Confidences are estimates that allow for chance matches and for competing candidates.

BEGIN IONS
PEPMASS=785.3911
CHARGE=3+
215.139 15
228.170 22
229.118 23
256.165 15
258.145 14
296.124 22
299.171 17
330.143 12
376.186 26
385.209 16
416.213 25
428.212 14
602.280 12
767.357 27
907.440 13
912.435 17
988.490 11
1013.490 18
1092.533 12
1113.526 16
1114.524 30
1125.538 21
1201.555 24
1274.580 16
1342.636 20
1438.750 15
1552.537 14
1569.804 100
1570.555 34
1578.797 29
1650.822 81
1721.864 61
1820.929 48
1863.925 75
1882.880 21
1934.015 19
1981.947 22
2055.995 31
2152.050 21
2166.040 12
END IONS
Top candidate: (+57.02)-IQEITEQLDITTSEYEKEK, tentative, 40%; else other, tentative, 60%
Annotated peaks: 2055.995 -> y17, 1114.524 -> y9, 1342.636 -> y11, 912.435 -> y7, 299.171 -> b2, 428.212 -> b3, 258.145 -> y2-H2O, 907.440 -> y15^2+, 1092.533 -> y18^2+, 2166.040 -> y18-H2O

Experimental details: The sample originates from Mus musculus. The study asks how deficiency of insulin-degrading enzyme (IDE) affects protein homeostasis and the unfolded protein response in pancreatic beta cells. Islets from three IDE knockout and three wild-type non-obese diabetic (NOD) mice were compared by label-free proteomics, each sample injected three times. Recorded for this sample: strain: NOD; material: pancreatic islets. The protein sample was treated with trypsin for digestion. These spectra were measured on timsTOF. Fragment m/z values are singly charged equivalents where a charge could be assigned, and as recorded otherwise.